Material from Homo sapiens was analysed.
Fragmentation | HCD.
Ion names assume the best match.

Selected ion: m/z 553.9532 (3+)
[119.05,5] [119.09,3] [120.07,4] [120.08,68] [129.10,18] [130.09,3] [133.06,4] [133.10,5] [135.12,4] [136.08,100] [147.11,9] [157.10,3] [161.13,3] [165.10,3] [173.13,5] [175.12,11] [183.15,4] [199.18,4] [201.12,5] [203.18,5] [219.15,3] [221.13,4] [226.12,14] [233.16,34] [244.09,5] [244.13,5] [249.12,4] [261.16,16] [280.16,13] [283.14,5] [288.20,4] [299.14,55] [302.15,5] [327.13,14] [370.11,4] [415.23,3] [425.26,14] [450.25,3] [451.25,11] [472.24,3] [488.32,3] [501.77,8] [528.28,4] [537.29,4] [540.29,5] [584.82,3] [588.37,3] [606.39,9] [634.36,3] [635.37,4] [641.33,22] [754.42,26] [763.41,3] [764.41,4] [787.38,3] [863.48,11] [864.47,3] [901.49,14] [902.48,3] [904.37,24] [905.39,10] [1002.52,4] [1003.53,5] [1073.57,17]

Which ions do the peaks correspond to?
imm. F 120.08; imm. Y 136.08; y1 175.12; internal TF-CO 221.13; internal FI-CO 233.16; internal TF 249.12; internal FI 261.16; y2 288.20; a2 299.14; b2 327.13; y3 425.26; y7^2 451.25; y8^2 501.77; y9-H2O^2 528.28; y9^2 537.29; y4 540.29; y10-H2O^2 584.82; y5 641.33; y6 754.42; y7 901.49; y8 1002.52; y8 M+1 1003.53; y9 1073.57

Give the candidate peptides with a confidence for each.
YYFIATFITDHIR
Posterior probability: 0.99

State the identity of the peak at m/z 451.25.
For m/z 451.25, the assignment is y7^2: the last 7 residues (FITDHIR), charge 2+.

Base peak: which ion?
At m/z 136.08 the ion is imm. Y, which denotes the immonium ion of tyrosine.

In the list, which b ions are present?
b2.

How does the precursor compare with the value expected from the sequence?
We calculate m/z 553.9558, so the error is -4.8 ppm.